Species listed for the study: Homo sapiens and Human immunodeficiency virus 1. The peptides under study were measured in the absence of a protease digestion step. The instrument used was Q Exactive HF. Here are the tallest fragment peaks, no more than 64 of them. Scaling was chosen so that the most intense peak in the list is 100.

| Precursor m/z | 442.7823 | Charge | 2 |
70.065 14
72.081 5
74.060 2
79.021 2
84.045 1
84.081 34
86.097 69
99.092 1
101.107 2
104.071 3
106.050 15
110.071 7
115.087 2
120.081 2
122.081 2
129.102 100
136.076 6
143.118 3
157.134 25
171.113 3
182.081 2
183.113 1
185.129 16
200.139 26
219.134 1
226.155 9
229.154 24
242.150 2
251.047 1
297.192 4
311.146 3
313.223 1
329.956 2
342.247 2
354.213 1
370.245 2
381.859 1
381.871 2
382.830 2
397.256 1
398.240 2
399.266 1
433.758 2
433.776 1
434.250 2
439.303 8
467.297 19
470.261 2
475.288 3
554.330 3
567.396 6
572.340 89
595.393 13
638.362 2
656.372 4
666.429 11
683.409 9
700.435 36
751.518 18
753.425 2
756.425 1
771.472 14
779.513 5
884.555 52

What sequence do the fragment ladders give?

Precursor at m/z 442.7823 and 2+, hence neutral mass 883.550 Da.

y series, C-terminal residue first, counted from water plus a proton (19.018):
y1 106.050: +87.032 = S
y2 219.134: +113.084 = L/I
y(n) 475.288: +256.154 = tentatively K + Q, order unknown
y(n) 572.340: +97.052 = P
y(n) 700.435: +128.095 = K
y(n) 771.472: +71.037 = A
Delta mass, final y ion to intact peptide (MH+): 113.09 = L/I

b-ion ladder, read starting at the N-terminus, from a single proton (1.007):
b2 185.129: +184.122 = tentatively A + L/I, order unknown
b3 313.223: +128.094 = K
b(n) 666.429: +353.206 = residues left unassigned
b(n) 779.513: +113.084 = L/I
MH+ minus water minus the last b ion: 87.03 = S

Sequence with mass gaps: LAKP<gap 256.154>LS. L = Leu or Ile.

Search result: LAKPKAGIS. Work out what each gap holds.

256.154: KAG, 256.154 by calculation
Whole peptide: calculated 883.549 Da, measured 883.550.

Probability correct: 0.98
Peaks accounted for:
imm(P) 70.065
imm(K-NH3) 84.081
imm(L/I) 86.097
imm(K) 101.107
y1+ 106.050
internal GI-CO 143.118
a2+ 157.134
internal GI 171.113
b2+ 185.129
internal AK 200.139
y2+ 219.134
internal KP 226.155
internal AGI 242.150
internal AKP 297.192
b3+ 313.223
internal PKAG 354.213
internal KAGI 370.245
p-H2O++ 433.776
internal PKAGI 467.297
y5+ 475.288
y6-H2O+ 554.330
y6+ 572.340
b7+ 666.429
y7-NH3+ 683.409
y7+ 700.435
a8+ 751.518
y8+ 771.472
b8+ 779.513
p+ 884.555
Likely co-fragmented peptide: KSKAPGSPL [z=2] - y2+ 229.154, y5+ 470.261, b7+ 656.372, b8+ 753.425, y8+ 756.425